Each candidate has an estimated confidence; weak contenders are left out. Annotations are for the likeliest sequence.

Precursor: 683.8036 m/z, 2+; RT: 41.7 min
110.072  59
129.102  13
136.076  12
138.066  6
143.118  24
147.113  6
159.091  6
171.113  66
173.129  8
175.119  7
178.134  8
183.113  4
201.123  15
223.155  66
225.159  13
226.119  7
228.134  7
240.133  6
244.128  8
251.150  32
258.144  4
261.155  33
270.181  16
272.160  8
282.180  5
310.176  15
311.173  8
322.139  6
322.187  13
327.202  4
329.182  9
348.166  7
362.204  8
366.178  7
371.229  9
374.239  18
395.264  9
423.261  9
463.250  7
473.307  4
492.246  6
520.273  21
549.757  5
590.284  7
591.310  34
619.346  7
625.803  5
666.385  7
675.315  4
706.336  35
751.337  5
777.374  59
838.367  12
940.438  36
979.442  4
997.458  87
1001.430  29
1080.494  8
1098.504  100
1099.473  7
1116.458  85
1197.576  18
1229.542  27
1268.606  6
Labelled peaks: y1 = 175.119; y2 = 322.187; y6 = 751.337; y7 = 838.367; y8 = 1001.430; y9 = 1116.458; y10 = 1229.542; b2 = 251.150; b3 = 366.178; b3-H2O = 348.166; a2 = 223.155; imm(H) = 110.072; imm(Y) = 136.076
Putative IDs:
* HIDYSNGEEFR	confident
Elemental formula: C59H83N17O21; Calculated monoisotopic mass: 1365.5949 Da; Share of listed intensity explained: 30%; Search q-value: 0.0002; From protein: Uncharacterized protein (PBR_0146, D8DXW1); Organism: Segatella baroniae; Residues whose order the peaks leave open: N6-E9
Probably co-isolated: VAVTGYADAGTGSAK, 2+, precursor 684.34. Ions: y1 = 147.113; b2 = 171.113; b3 = 270.181; y4 = 362.204; b4 = 371.229; y5 = 463.250; y6 = 520.273; b6 = 591.310; y8 = 706.336; b8 = 777.374; y10 = 940.438; y11 = 997.458; y12 = 1098.504; y13 = 1197.576; y14 = 1268.606

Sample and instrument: This sample is of Segatella baroniae B14 origin. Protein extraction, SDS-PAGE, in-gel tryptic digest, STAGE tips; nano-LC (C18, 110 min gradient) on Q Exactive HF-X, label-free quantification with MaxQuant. Experimental condition: strain: B14; material: cells; medium: M2-B. The protein sample was treated with trypsin for digestion. Fragmentation type: HCD.